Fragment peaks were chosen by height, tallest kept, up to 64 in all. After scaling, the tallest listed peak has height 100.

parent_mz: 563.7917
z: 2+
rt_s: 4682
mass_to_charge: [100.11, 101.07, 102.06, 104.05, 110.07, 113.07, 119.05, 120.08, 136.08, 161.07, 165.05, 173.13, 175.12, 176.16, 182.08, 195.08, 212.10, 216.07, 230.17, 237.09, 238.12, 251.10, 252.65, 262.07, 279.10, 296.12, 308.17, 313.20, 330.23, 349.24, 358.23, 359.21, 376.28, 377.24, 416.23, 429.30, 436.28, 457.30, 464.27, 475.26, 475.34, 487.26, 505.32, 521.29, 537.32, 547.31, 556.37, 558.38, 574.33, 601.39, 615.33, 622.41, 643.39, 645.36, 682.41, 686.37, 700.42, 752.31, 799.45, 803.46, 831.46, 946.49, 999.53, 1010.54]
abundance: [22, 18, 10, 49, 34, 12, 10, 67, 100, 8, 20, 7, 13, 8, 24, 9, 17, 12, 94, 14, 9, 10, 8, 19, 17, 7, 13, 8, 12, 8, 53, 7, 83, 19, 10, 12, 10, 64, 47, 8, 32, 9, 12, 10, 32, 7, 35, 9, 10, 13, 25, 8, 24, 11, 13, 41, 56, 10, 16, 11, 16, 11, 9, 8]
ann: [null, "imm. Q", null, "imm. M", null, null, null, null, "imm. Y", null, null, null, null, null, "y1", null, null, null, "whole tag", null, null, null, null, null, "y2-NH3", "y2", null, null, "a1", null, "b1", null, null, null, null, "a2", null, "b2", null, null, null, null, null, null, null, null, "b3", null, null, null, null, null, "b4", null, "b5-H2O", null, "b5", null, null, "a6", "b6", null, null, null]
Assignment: (+229.16)-QVVSGMNY (0.99)
Chemical formula: C46[13C]4H80N11[15N]O15S
Calculated monoisotopic mass: 1125.5691 Da
Mass error: -0.3 ppm
Share of listed intensity explained: 43%
Observed mass: 1125.569 Da
Specificity: one end was not made by the enzyme

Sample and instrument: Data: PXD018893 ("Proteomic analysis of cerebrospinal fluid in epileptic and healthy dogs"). Organism of origin: Canis lupus familiaris. Sample details: material: cerebrospinal fluid. Proteins were cut into peptides with trypsin. These spectra were measured on Q Exactive Plus.